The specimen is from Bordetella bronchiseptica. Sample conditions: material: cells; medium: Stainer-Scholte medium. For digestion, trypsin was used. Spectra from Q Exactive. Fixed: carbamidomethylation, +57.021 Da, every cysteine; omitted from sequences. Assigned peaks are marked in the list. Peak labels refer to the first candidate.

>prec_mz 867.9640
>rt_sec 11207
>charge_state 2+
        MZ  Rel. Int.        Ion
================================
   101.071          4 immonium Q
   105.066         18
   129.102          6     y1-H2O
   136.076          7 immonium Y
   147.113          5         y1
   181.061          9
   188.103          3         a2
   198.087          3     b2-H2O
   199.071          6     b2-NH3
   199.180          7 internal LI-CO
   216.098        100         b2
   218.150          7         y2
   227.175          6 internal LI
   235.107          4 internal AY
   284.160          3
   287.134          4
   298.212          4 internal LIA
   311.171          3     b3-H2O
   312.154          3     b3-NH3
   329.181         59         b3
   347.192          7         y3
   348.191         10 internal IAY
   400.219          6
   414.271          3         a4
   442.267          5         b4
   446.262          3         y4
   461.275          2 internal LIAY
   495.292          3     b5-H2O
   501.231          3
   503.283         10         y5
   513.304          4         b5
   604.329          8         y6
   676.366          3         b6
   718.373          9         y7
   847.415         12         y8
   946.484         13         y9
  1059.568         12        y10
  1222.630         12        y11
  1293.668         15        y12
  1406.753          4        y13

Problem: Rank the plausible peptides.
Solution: SQLIAYLVENTGVEAK (near certain, 99%)

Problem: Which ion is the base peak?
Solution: Ion: b2. m/z: 216.098. Corresponds to the first 2 residues (SQ), charge 1+.

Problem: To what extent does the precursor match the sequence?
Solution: m/z calculated: 867.9673. Resulting error: -3.8 ppm.

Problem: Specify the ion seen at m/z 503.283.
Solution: Ion: y5. m/z: 503.283. Corresponds to the last 5 residues (GVEAK), charge 1+.